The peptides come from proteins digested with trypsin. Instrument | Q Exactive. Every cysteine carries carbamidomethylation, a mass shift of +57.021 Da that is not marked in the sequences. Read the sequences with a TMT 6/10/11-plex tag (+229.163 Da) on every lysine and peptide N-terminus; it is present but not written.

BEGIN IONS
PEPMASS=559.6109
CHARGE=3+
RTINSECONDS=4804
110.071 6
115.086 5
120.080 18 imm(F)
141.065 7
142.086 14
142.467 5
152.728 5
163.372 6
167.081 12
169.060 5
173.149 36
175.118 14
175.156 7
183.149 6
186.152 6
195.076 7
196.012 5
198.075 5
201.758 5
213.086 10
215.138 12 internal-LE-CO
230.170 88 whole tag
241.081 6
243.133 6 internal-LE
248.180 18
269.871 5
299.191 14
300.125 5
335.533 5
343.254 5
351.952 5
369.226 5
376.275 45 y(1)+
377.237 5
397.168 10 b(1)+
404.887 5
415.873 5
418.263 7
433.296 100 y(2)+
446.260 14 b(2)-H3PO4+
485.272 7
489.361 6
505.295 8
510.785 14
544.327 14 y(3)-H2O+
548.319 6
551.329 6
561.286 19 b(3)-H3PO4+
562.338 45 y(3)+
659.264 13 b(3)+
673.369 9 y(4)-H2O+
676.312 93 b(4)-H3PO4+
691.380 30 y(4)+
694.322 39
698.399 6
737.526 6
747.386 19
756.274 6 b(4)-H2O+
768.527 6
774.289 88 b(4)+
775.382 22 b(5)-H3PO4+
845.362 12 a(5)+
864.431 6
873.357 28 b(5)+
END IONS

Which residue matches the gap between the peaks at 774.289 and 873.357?
The gap amounts to 99.068; the matching residue is valine (V) at residue mass 99.068.

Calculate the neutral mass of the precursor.
(m/z − 1.00728) × 3 = 1675.811 Da.

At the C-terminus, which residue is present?
The residue is lysine (K).

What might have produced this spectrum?
* S(ph)FDDVLEEGK (prob. 0.99)

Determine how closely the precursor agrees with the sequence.
theoretical_mz=559.6110; error=-0.2 ppm.